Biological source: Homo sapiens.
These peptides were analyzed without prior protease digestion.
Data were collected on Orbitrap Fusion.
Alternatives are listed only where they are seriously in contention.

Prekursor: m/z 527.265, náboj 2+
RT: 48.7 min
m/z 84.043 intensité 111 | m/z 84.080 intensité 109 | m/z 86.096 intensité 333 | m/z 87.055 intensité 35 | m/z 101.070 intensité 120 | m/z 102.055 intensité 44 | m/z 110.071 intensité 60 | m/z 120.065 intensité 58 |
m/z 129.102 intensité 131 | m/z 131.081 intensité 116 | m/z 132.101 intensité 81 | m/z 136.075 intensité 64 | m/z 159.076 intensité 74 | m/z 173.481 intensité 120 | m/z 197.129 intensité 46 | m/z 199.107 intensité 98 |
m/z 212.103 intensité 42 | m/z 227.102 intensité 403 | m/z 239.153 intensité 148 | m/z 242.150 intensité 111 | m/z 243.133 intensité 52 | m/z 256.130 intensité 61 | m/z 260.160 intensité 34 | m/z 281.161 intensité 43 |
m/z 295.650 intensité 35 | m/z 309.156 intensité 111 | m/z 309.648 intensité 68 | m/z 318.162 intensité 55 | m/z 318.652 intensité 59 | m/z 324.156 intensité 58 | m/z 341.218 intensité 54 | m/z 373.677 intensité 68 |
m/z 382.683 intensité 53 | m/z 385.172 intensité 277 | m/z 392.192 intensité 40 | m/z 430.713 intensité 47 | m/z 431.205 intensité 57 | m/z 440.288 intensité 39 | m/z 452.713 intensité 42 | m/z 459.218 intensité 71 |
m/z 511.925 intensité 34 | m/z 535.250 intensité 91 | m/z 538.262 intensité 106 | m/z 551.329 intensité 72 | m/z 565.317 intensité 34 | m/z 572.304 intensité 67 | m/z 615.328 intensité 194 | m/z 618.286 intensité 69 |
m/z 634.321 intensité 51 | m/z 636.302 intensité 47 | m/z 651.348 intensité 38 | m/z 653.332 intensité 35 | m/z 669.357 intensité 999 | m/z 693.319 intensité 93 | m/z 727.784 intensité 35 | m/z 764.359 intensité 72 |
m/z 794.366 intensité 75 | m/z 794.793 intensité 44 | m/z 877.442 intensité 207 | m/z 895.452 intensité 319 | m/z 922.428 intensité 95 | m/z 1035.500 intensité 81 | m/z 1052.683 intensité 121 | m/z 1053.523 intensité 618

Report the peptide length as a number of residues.
Residue count: 10.

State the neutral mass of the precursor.
With 1.00728 as the proton mass, (m/z − 1.00728) × 2 = 1052.515 Da.

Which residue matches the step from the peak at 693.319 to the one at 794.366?
Here the gap is 101.047, a match for threonine (T) with its residue mass of 101.048.

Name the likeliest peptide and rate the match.
SAPEPPNTQL (almost certain)

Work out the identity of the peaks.
* 84.043 = imm(E-18)
* 86.096 = imm(L/I)
* 87.055 = imm(N)
* 101.070 = imm(Q)
* 102.055 = imm(E)
* 131.081 = a2
* 132.101 = y1
* 159.076 = b2
* 199.107 = int PE-28
* 212.103 = int PN
* 227.102 = int PE
* 242.150 = y2-18
* 243.133 = y2-17
* 256.130 = b3
* 260.160 = y2
* 309.156 = int PPN
* 324.156 = int PEP
* 385.172 = b4
* 535.250 = int PEPPN
* 538.262 = int PPNTQ
* 572.304 = y5
* 636.302 = int PEPPNT
* 651.348 = y6-18
* 669.357 = y6
* 693.319 = b7
* 794.366 = b8
* 877.442 = y8-18
* 895.452 = y8
* 922.428 = b9
* 1053.523 = precursor

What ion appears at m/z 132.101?
That's y1 at m/z 132.101, in other words the last residue (L), charge 1+.

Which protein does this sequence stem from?
Zinc finger protein with KRAB and SCAN domains 8 (ZKSCAN8, Q15776), residues 159 to 168.